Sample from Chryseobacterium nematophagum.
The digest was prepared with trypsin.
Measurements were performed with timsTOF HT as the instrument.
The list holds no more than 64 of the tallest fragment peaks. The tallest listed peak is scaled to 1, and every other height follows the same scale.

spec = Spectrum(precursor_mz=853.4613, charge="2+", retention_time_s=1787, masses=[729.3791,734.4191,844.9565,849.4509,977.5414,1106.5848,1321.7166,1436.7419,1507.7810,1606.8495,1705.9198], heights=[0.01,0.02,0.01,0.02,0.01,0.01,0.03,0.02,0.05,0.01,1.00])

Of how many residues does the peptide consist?
It contains 15 residues.

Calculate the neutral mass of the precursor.
The expression (m/z − 1.00728) × 2 evaluates to 1704.908 Da.

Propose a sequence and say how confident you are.
- VVADSKEKDAEVLFR - 0.99

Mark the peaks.
y6 734.42; y7 849.45; y8 977.54; y9 1106.58; y11 1321.72; y12 1436.74; y13 1507.78; y14 1606.85; b7 729.38; parent-NH3²⁺ 844.96; parent 1705.92